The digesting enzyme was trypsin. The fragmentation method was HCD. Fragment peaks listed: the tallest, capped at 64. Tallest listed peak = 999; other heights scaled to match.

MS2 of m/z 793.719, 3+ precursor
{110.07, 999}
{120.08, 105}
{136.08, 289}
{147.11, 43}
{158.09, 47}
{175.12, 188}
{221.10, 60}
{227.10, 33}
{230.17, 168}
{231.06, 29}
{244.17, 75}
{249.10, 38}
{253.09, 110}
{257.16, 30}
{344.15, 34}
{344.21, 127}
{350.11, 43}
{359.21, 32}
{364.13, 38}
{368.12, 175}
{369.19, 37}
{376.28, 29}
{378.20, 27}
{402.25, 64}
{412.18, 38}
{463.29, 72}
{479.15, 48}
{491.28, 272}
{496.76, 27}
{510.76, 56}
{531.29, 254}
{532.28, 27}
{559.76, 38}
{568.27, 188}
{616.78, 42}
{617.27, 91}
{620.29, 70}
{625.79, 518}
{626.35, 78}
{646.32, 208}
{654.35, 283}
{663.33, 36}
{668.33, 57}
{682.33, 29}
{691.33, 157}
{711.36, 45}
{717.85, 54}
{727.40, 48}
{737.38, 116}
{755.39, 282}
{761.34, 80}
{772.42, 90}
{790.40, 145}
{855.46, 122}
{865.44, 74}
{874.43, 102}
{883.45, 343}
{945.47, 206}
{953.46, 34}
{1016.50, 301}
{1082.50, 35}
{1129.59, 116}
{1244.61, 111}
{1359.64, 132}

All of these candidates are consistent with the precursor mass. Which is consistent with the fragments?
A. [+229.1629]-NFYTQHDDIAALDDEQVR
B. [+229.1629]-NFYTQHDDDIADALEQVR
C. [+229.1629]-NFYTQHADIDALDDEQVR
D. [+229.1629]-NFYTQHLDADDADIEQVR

Chosen: A ([+229.1629]-NFYTQHDDIAALDDEQVR). Matched b and y fragment ions: 21 for A, 14 for B, 15 for C and 12 for D.

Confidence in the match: 99%
Identified fragments:
y1	175.12
y3	402.25
y4	531.29
y5	646.32
y6	761.34
y7	874.43
y8	945.47
y9	1016.50
y10	1129.59
y11	1244.61
y12	1359.64
b1	344.21
b2	491.28
b3	654.35
b4	755.39
b5	883.45
b6 2+	510.76
b7 2+	568.27
b8 2+	625.79
b9 2+	682.33
b10 2+	717.85
y1-NH3	158.09
y2-NH3	257.16
b4-H2O	737.38
b5-H2O	865.44
b7-NH3 2+	559.76
b8-H2O 2+	616.78
b8-NH3 2+	617.27
a2	463.29
a3	626.35
a4	727.40
a5	855.46
int DD	231.06
int HD	253.09
int DDI	344.15
int HDD	368.12
immonium H	110.07
immonium F	120.08
immonium Y	136.08
whole tag	230.17